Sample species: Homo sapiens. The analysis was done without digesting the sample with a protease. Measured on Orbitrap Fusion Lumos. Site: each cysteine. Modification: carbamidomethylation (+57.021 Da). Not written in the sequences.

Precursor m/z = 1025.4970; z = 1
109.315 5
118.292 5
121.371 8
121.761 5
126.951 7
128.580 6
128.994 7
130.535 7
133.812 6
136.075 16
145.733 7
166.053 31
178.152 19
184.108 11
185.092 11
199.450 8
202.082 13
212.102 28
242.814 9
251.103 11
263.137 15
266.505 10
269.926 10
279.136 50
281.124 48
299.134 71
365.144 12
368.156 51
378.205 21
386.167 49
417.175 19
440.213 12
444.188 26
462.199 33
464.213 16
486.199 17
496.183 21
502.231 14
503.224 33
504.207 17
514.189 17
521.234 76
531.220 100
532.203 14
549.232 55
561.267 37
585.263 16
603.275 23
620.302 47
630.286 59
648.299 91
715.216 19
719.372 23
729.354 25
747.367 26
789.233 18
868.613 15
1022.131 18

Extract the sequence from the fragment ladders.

Charge 1+ and m/z 1025.4970 put the neutral mass of the precursor at 1024.490 Da.

In the y series, reading runs from the C-terminus and begins at water plus a proton (19.018):
y1 166.053: +147.035 = M(+15.99)
y2 279.136: +113.083 = L/I
y3 378.205: +99.069 = V
Whole peptide (MH+) minus the last y ion: 647.29 = a gap (residues unknown)

b-ion ladder, read starting at the N-terminus, from a single proton (1.007):
b2 185.092: +184.085 = possibly P + S (order not shown)
b3 299.134: +114.042 = N
b4 386.167: +87.033 = S
b5 549.232: +163.065 = Y
b6 648.299: +99.067 = V
b7 747.367: +99.068 = V
From the last b ion to the whole peptide (MH+, less water): 260.12 = possibly L/I + M(+15.99), or P + Y (order not shown)

Combined: <gap 184.085>NSYVVLM(+15.99). These steps give only the mass of each gap. Any L could be I.

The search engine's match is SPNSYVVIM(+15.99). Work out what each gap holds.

The gap of 184.085 is SP, calculated 184.085.
The whole peptide comes to 1024.490 Da, against 1024.490 measured.

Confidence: 99%
Explained peaks: Y immonium = 136.08; y1 = 166.05; int PN-CO = 184.11; b2 = 185.09; int NS = 202.08; int PN = 212.10; int SY = 251.10; int YV = 263.14; y2 = 279.14; b3 = 299.13; int NSY = 365.14; b4-H2O = 368.16; y3 = 378.21; b4 = 386.17; int PNSY = 462.20; int NSYV = 464.21; a5 = 521.23; b5-H2O = 531.22; b5-NH3 = 532.20; b5 = 549.23; int PNSYV = 561.27; a6 = 620.30; b6-H2O = 630.29; b6 = 648.30; a7 = 719.37; b7-H2O = 729.35; b7 = 747.37